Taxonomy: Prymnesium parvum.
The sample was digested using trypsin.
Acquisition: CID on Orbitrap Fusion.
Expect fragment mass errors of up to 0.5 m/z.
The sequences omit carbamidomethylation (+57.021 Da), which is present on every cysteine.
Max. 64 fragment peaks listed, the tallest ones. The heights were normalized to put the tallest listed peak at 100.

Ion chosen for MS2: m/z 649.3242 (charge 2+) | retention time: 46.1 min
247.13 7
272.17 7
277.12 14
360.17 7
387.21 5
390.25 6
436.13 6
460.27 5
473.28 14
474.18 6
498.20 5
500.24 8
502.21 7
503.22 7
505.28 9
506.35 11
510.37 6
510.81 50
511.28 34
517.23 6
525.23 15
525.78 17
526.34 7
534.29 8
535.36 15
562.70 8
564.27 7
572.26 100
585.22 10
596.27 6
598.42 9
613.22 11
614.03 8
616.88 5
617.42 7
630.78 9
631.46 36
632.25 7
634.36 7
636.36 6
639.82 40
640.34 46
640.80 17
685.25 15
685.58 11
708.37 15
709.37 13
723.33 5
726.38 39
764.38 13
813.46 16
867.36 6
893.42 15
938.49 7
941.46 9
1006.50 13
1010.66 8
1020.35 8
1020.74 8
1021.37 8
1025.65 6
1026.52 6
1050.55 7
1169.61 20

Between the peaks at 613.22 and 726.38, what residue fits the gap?
Spacing 113.16 -> leucine or isoleucine (L/I), residue mass 113.08.

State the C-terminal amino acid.
Arginine [R].

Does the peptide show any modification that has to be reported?
No, none to report.

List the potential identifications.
{"GLGEQQLPDGQR": "confident"}

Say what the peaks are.
360.17  y3
572.26  y5
685.25  y6
813.46  y7
941.46  y8
564.27  y10++
613.22  b6
726.38  b7
938.49  b9
596.27  b6-NH3
708.37  b7-H2O
640.34  prec-H2O++

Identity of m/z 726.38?
That's b7 at m/z 726.38, in other words the first 7 residues (GLGEQQL), charge 1+.

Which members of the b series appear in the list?
b6, b7 and b9.